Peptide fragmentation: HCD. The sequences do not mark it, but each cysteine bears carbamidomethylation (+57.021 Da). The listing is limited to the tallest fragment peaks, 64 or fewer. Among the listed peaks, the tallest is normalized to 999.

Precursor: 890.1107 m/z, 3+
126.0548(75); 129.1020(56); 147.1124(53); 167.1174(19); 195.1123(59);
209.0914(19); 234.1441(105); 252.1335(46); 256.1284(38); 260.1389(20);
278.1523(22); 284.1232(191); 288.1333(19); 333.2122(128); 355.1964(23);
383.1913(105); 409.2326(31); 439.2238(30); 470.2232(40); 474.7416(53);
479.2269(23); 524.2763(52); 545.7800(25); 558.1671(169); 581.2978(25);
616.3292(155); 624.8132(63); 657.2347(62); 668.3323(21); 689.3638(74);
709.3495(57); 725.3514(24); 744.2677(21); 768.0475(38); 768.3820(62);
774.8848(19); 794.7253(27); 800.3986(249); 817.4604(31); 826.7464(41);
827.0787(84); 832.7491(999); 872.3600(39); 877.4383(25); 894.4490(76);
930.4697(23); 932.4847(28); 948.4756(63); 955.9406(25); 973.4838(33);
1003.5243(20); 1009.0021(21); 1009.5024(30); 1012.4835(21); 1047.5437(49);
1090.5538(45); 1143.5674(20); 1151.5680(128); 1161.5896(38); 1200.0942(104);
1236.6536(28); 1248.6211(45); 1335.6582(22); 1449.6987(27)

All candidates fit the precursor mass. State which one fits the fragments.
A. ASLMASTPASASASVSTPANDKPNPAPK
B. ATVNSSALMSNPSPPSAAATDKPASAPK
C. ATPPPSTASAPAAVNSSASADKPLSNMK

Choice C, ATPPPSTASAPAAVNSSASADKPLSNMK. The counts of b and y ions that match are 1 for A, 2 for B and 24 for C.

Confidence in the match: 0.99
Explained peaks:
129.1020: y(1)-H2O
147.1124: y(1)
252.1335: b(3)-H2O
256.1284: int(SAP)
278.1523: y(2)
383.1913: int(PPST)
409.2326: y(7)++
479.2269: y(4)
545.7800: y(10)++
581.2978: y(11)++
624.8132: y(12)++
668.3323: y(13)++
689.3638: y(6)
725.3514: y(14)++
774.8848: y(15)++
800.3986: y(25)+++
817.4604: y(7)
832.7491: y(26)+++
894.4490: y(18)++
932.4847: y(8)
973.4838: y(20)++
1003.5243: y(9)
1009.0021: y(21)++
1009.5024: y(21)++ isotope
1090.5538: y(10)
1151.5680: y(24)++
1161.5896: y(11)
1200.0942: y(25)++
1248.6211: y(12)
1335.6582: y(13)
1449.6987: y(14)